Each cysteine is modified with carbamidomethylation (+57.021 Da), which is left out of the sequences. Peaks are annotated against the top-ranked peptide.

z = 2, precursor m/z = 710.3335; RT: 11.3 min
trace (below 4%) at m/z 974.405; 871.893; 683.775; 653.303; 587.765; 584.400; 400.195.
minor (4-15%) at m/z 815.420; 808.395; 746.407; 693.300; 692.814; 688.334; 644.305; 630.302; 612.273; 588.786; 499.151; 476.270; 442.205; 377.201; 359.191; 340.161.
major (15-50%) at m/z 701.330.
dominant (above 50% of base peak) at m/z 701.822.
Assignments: 400.195 [b3]; 442.205 [b7^2]; 587.765 [b9^2]; 588.786 [y9^2]; 612.273 [b5]; 644.305 [b10^2]; 701.330 [prec-18^2]; 701.822 [prec-17^2]; 808.395 [y6]
Top hit: QDRPDRDQYLN - confident
Mods: none; Molecular formula: C58H90N20O22; Calculated monoisotopic mass: 1418.6539 Da; Share of listed intensity explained: 62%; Cleavages seen: 6 of 10; Source protein: Rhomboid family intramembrane serine protease (MXAN_5880, Q1D006); Residues the ladder does not order: Q1-D2, P4-D5, R6-D7, Q8-Y9

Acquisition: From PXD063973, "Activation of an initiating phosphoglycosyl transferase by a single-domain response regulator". Sample species: Myxococcus xanthus DK 1622. Sample details: strain: DK1622 background; material: cells. Digest: trypsin. Fragmentation: HCD; instrument: Orbitrap Exploris 480.